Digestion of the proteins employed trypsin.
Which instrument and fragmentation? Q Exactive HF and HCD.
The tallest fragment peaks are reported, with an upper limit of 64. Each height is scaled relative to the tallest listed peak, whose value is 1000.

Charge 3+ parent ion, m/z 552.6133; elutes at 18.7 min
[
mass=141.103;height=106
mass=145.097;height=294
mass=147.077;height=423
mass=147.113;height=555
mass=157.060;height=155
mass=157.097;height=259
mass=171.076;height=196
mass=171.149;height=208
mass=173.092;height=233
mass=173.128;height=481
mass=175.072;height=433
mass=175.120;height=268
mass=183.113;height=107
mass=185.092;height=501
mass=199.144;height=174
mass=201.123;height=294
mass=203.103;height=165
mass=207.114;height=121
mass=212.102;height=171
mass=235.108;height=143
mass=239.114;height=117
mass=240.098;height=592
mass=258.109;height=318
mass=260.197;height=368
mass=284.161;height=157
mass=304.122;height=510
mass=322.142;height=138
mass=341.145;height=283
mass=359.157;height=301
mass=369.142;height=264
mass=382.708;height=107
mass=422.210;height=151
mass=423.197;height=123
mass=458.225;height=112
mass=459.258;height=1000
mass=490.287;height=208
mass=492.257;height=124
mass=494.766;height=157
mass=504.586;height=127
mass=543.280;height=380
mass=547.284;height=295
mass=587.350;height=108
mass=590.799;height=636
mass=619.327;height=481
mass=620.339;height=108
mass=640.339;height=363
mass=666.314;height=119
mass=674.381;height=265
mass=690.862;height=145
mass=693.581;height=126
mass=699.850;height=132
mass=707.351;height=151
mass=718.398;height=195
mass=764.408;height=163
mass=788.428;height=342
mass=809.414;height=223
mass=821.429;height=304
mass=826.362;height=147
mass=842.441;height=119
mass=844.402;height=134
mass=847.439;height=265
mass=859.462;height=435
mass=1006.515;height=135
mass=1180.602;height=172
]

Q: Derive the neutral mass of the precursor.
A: 1654.818 Da [(m/z − 1.00728) × 3].

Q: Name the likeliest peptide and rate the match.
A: SSTTVSSFANSKPGSAK, probability 99%

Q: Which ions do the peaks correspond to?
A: 147.113 (y(1) +K), 459.258 (y(5)), 587.350 (y(6) +K), 674.381 (y(7) +S), 788.428 (y(8) +N), 859.462 (y(9) +A), 1006.515 (y(10) +F), 547.284 (y(11) 2+ +S), 1180.602 (y(12) +S), 590.799 (y(12) 2+), 640.339 (y(13) 2+ +V), 690.862 (y(14) 2+ +T), 175.072 (b(2) +SS), 201.123 (y(2)-NH3), 173.092 (y(4)-NH3 2+), 842.441 (y(9)-NH3), 494.766 (y(10)-H2O 2+), 157.060 (b(2)-H2O), 258.109 (b(3)-H2O), 359.157 (b(4)-H2O), 458.225 (b(5)-H2O), 147.077 (a(2)), 185.092 (internal TT-H2O), 203.103 (internal TT), 207.114 (internal SF-CO), 235.108 (internal SF), 322.142 (internal SSF)

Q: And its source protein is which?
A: Cullin-4B (CUL4B, A0AAA9T9F6), residues 167 to 183.

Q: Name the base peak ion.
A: The m/z 459.258 peak is y(5), meaning the last 5 residues (PGSAK), charge 1+.

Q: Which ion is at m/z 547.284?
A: m/z 547.284 is labelled y(11) 2+, which refers to the last 11 residues (SFANSKPGSAK), charge 2+.

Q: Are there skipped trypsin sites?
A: Zero.